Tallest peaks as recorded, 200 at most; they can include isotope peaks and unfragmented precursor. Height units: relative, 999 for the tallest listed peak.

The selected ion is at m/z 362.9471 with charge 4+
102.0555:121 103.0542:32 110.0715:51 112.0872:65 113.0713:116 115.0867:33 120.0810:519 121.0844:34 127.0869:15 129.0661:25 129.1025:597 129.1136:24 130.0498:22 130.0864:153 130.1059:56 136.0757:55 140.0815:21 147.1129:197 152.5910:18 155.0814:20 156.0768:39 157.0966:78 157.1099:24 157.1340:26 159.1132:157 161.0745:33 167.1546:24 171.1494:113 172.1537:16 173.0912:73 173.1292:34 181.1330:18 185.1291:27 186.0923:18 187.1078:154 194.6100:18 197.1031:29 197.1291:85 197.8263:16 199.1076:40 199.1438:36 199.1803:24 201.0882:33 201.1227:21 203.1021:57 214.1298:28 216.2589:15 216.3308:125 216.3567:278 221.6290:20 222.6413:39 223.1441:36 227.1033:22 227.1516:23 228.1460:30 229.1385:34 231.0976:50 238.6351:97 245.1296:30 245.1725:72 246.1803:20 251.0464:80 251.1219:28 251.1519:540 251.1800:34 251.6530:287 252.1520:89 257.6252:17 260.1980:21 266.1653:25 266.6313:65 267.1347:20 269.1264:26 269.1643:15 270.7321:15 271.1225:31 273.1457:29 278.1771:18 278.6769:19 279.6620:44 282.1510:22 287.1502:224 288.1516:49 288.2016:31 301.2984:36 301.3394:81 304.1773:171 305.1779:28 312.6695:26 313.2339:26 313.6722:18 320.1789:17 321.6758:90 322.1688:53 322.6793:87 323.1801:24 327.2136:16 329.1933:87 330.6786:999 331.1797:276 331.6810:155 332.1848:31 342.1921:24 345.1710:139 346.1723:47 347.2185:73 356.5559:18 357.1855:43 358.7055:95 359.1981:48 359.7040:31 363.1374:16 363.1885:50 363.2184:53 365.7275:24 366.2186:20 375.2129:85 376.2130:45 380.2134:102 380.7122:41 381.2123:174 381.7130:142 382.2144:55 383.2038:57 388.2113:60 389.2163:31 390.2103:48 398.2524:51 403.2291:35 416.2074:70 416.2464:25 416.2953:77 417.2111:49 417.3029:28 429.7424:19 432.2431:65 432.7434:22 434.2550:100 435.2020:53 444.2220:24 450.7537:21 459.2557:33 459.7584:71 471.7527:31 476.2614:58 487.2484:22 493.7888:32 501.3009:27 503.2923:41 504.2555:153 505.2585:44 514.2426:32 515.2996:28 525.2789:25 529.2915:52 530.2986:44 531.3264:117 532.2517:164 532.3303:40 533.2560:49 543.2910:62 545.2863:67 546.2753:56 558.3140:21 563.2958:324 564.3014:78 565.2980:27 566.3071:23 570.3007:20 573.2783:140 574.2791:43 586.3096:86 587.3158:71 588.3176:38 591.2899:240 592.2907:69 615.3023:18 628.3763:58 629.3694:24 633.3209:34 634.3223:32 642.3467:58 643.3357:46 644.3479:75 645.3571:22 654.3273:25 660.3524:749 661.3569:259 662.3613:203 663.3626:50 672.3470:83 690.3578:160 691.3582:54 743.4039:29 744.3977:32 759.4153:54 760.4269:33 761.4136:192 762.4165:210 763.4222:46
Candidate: FRAESVVPERMK
Chance of being right: 0.99
Formula: C63H105N19O18S
Calculated monoisotopic mass: 1447.7606 Da
Precursor error: -0.9 ppm
Intensity explained: 54%
Bond coverage: 10 of 11
Protein match: Diphosphomevalonate decarboxylase (Mvd, Q99JF5)
Location: 228-239
Neutral mass: 1447.759 Da
Residues whose order the peaks leave open: F1-R2
Peak annotations: 102.06: imm. E, 112.09: imm. R-NH3, 120.08: imm. F, 121.08: imm. F iso1, 129.10: y1-H2O, 129.11: imm. R, 130.09: y1-NH3, 147.11: y1, 152.59: b2++, 159.11: int(SV-CO), 171.15: int(VV-CO), 172.15: int(VV-CO) iso1, 173.09: int(AE-CO), 187.11: int(SV), 197.13: int(VP), 199.11: int(PE-CO), 199.14: int(VV), 201.09: int(AE), 227.10: int(PE), 228.15: int(RA), 273.15: y4-H2O++, 282.15: y4++, 287.15: b2-NH3, 288.15: int(RM), 304.18: b2, 305.18: b2 iso1, 321.68: y5-H2O++, 322.17: y5-NH3++, 330.68: y5++, 331.18: y5++ iso1, 331.68: y5++ iso2, 332.18: y5++ iso3, 347.22: a3, 357.19: int(RAE), 375.21: b3, 376.21: b3 iso1, 380.21: y6++, 380.71: y6++ iso1, 383.20: int(PER), 416.25: y3-H2O, 429.74: y7++, 434.26: y3, 444.22: int(RAES), 476.26: a4, 504.26: b4, 505.26: b4 iso1, 514.24: int(PERM), 545.29: y4-H2O, 546.28: y4-NH3, 563.30: y4, 564.30: y4 iso1, 573.28: b5-H2O, 574.28: b5-H2O iso1, 586.31: b10++, 591.29: b5, 592.29: b5 iso1, 642.35: y5-H2O, 660.35: y5, 661.36: y5 iso1, 662.36: a6, 663.36: a6 iso1, 672.35: b6-H2O, 690.36: b6, 691.36: b6 iso1, 759.42: y6
Likely interfering peptide: GMRALGVTEDRLK, charge 4, m/z 362.20; its peaks: 260.20: y2, 345.17: b3, 416.21: b4, 416.30: y3, 529.29: b5, 531.33: y4, 761.41: y6

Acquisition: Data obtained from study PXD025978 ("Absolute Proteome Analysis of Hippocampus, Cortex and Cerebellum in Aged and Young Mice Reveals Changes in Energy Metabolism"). Origin (species): Mus musculus. Sample details: strain: C57BL/10J; extract: SDS lysate, MED FASP LysC and trypsin digest. Proteolysis was carried out with trypsin. Instrument: Q Exactive HF; fragmentation: HCD.